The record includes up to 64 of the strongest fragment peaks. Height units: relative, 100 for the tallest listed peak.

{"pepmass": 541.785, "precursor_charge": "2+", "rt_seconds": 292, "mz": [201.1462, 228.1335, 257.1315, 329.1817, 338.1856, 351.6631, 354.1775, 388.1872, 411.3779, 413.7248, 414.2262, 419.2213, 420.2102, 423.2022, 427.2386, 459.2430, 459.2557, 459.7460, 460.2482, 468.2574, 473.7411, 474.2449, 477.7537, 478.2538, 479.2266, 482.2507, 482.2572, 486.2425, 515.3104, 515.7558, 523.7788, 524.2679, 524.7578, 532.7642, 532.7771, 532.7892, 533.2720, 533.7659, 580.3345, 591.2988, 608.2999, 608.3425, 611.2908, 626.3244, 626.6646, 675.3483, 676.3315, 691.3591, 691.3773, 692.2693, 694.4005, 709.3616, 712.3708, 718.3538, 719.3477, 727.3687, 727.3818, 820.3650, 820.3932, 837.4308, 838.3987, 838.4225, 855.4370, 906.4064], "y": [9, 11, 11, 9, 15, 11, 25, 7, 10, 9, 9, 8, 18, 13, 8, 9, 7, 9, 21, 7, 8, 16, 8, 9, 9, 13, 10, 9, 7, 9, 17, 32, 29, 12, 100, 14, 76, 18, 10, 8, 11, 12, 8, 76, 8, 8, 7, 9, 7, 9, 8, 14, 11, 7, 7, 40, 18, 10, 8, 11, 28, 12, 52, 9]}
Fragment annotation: 354.1775 y3 +PHT; 626.3244 y6 +GKS; 727.3687 y7 +T; 855.4370 y8 +Q; 477.7537 y9(2+) +V; 228.1335 b2 +QV; 413.7248 b8(2+); 482.2572 b9(2+) +H; 423.2022 y4-H2O; 709.3616 y7-H2O; 837.4308 y8-H2O; 838.3987 y8-NH3; 419.2213 y8-H2O(2+); 338.1856 b3-H2O; 712.3708 b7-NH3; 473.7411 b9-NH3(2+); 532.7771 p-H2O(2+); 533.2720 p-NH3(2+); 329.1817 internal VQT; 414.2262 b8(2+) isotope; 478.2538 y9(2+) isotope
Peptide call: QVQTGKSPHT
How sure: 99%
Mods: none | Formula: C45H75N15O16 | Share of listed intensity explained: 53% | Bond coverage: 7 of 9 | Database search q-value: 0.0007 | Source protein: Solute carrier family 22 member 1 (Slc22a1, O08966)

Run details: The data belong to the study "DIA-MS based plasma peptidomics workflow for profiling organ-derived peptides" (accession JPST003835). Taxon: Mus musculus. Keep in mind that nobody digested this sample with a protease before measuring it. Acquisition instrument: timsTOF HT.